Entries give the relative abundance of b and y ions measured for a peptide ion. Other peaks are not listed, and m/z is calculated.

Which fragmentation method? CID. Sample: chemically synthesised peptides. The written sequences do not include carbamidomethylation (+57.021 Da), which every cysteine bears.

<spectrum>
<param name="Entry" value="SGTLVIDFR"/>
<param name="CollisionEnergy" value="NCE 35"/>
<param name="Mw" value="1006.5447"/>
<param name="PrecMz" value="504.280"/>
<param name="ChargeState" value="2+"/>
<masses>550.298 649.367 458.261 322.187 437.214 762.451 571.345 359.193 686.372 246.108 432.253 833.440 863.499 175.119 381.729 325.187 920.520 145.061</masses>
<heights>100 59 53 27 25 16 16 15 11 9 8 2 2 1 1 1 1 1</heights>
<assignment>"y4+" "y5+" "b5+" "y2+" "y3+" "y6+" "b6+" "b4+" "b7+" "b3+" "y7++" "b8+" "y7+" "y1+" "y6++" "y5++" "y8+" "b2+"</assignment>
</spectrum>

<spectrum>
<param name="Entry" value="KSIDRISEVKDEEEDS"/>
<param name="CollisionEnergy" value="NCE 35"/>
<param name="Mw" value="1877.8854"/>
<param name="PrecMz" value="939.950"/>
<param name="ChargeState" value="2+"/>
<masses>887.429 829.915 1028.573 1156.668 765.394 851.326 1271.695 875.903 929.505 1435.655 950.395 444.245 713.430 700.873 636.351 600.346 1166.469 800.462 1400.738 832.386 578.838 608.205 1079.438 723.232 1279.554 1550.682 775.844 514.790 718.331 479.162 1529.781 1663.766 1750.798 350.119 329.218 540.222 465.256 640.280 1658.823</masses>
<heights>100 23 19 19 16 14 14 14 9 7 6 5 5 4 4 4 3 3 3 3 2 2 2 2 1 1 1 1 1 1 1 1 1 1 1 1 1 1 1</heights>
<assignment>"b15++" "b14++" "b9+" "b10+" "b13++" "y7+" "b11+" "y15++" "b8+" "y12+" "y8+" "b4+" "b6+" "b12++" "b11++" "b5+" "y10+" "b7+" "b12+" "y14++" "b10++" "y5+" "y9+" "y6+" "y11+" "y13+" "y13++" "b9++" "y12++" "y4+" "b13+" "y14+" "y15+" "y3+" "b3+" "y9++" "b8++" "y11++" "b14+"</assignment>
</spectrum>

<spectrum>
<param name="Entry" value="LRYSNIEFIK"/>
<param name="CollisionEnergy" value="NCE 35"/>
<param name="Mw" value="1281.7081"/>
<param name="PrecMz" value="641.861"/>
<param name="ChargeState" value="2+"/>
<masses>1023.526 876.457 1136.610 407.265 1013.530 747.415 512.267 260.197 536.308 634.331 438.732 568.809 763.435 850.467 270.192 585.319 374.211 649.392 520.288 433.256 382.221 425.737 507.269 1169.631 325.200</masses>
<heights>100 92 84 31 19 16 13 13 8 7 7 6 5 5 4 3 3 2 2 2 2 1 1 1 1</heights>
<assignment>"b8+" "b7+" "b9+" "y3+" "y8+" "b6+" "b8++" "y2+" "y4+" "b5+" "b7++" "b9++" "y6+" "y7+" "b2+" "y9++" "b6++" "y5+" "b4+" "b3+" "y6++" "y7++" "y8++" "y9+" "y5++"</assignment>
</spectrum>

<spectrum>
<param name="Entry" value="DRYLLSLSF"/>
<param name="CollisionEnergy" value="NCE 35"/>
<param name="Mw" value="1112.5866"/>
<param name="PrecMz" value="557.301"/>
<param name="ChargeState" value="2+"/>
<masses>548.283 861.483 661.367 253.118 948.515 453.234 474.761 166.086 748.399 366.202 431.245 435.199 566.318 842.466 272.135 679.403 331.187</masses>
<heights>100 87 67 67 58 53 48 17 16 11 8 8 8 5 3 2 1</heights>
<assignment>"b4+" "b7+" "b5+" "y2+" "b8+" "y4+" "b8++" "y1+" "b6+" "y3+" "b7++" "b3+" "y5+" "y7+" "b2+" "y6+" "b5++"</assignment>
</spectrum>